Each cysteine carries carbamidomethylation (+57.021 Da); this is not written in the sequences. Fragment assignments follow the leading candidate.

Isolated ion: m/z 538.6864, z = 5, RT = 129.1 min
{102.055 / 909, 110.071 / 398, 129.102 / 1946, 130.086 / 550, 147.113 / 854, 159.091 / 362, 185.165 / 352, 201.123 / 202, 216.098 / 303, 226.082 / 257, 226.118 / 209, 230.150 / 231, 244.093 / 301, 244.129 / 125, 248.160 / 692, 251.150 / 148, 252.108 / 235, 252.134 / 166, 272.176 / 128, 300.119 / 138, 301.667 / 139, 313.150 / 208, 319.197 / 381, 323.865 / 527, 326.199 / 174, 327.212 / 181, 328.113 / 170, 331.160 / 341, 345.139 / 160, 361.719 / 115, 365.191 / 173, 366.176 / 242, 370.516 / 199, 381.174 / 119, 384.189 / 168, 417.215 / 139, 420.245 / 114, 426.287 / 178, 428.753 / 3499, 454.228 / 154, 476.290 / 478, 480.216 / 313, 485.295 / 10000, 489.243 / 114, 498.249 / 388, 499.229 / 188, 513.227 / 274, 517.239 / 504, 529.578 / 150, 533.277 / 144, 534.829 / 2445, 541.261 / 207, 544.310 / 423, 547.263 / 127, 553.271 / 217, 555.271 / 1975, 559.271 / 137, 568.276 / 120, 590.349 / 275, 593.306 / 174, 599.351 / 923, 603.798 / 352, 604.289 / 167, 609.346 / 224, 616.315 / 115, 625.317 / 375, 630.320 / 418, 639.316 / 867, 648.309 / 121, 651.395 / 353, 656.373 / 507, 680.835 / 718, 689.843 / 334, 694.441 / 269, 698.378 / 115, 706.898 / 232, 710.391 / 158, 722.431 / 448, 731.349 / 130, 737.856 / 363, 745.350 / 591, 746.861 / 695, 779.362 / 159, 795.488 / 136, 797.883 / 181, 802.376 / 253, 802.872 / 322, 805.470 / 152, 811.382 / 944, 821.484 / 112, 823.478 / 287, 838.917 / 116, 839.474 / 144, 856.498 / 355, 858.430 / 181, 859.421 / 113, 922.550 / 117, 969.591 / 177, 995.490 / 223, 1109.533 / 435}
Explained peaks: y1 +K at 147.113, y2 +T at 248.160, y3 +A at 319.197, y5 +PQ at 544.310, y8 +GRV at 856.498, y8(2+) at 428.753, y9 +I at 969.591, y9(2+) at 485.295, y9(3+) at 323.865, y10(2+) +V at 534.829, y11(2+) +E at 599.351, y12(2+) +N at 656.373, y13(2+) +T at 706.898, b3 +SDK at 331.160, b4 +W at 517.239, b5 +I at 630.320, b6 +D at 745.350, b7 +I at 858.430, b8 +H at 995.490, b8(2+) at 498.249, b9 +N at 1109.533, b9(2+) at 555.271, b9(3+) at 370.516, b10(2+) +P at 603.798, b11(2+) +A at 639.316, b12(2+) +T at 689.843, b13(2+) +N at 746.861, b14(2+) +E at 811.382, b14(3+) at 541.261, y1-18 at 129.102, y1-17 at 130.086, y2-18 at 230.150, y8-17 at 839.474, y9-18(2+) at 476.290, y11-18(2+) at 590.349, y13-17(2+) at 698.378, b3-18 at 313.150, b4-18 at 499.229, b8-18(2+) at 489.243, b12-18(2+) at 680.835, b13-18(2+) at 737.856, b14-18(2+) at 802.376, b14-17(2+) at 802.872, TN internal at 216.098, NE-18 internal at 226.082, PQ internal at 226.118, NE internal at 244.093, DK internal at 244.129, IH internal at 251.150, HN internal at 252.108, IGR internal at 327.212, TNE internal at 345.139, IHN internal at 365.191, DIH internal at 366.176, NPAT internal at 384.189, DIHN internal at 480.216, PATNE internal at 513.227, imm(E) at 102.055, imm(H) at 110.071, imm(W) at 159.091
Peptide candidates:
* SDKWIDIHNPATNEVIGRVPQATK, probability 99%
Mass error: -1.0 ppm; Intensity explained: 85%; Source protein: Methylmalonate-semialdehyde/malonate-semialdehyde dehydrogenase [acylating], mitochondrial (ALDH6A1, Q02252); Position in protein: 53-76; Protein's organism: Homo sapiens; Stretches of unproven order: S1-K3, G17-V19, P20-Q21

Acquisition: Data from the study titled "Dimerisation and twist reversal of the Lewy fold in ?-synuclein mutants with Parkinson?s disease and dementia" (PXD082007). Species: Homo sapiens. Recorded for this sample: material: brain; extract: sarkosyl-insoluble fraction; method: label-free LC-MS/MS, Q Exactive Plus. Protein digestion was performed with trypsin. Which fragmentation method? HCD.